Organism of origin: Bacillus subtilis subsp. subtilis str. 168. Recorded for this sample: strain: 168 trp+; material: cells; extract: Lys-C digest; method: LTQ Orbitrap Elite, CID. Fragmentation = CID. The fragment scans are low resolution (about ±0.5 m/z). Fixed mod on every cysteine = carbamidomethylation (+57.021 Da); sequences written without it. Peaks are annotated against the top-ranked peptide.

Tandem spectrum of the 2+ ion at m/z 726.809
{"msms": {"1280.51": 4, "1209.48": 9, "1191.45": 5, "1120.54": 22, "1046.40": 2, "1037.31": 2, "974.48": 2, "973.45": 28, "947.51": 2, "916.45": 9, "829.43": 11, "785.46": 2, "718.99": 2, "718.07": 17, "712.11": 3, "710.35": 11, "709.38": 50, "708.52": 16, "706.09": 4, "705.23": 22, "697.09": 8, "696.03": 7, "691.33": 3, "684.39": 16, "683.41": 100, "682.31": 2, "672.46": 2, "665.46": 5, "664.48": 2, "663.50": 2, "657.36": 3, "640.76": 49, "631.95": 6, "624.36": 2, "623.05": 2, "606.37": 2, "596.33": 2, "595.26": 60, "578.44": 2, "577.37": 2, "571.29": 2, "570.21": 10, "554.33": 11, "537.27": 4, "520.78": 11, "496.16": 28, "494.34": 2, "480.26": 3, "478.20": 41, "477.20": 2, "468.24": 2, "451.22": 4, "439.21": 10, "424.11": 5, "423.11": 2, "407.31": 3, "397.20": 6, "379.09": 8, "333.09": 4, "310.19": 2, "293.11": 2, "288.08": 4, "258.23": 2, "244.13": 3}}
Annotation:
y2: 244.13
b3: 333.09
y3: 407.31
y9-H2O^2+: 478.20
b4: 480.26
y4: 494.34
b5: 537.27
b6: 624.36
y11^2+: 640.76
y5: 657.36
precursor-H2O^2+: 718.07
y7: 829.43
y8: 916.45
y9: 973.45
y9 13C: 974.48
b10: 1046.40
y10: 1120.54
b11-H2O: 1191.45
b11: 1209.48
y11: 1280.51
Putative IDs:
1. TACFGSGDYSYPK - 0.99
Molecular formula: C64H89N15O22S
Monoisotopic mass: 1451.6027 Da
Bond coverage: 9 of 12
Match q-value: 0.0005
Protein's organism: Bacillus subtilis
Neutral mass: 1451.603 Da
Order taken from the database: T1-A2, G7-D8, P12-K13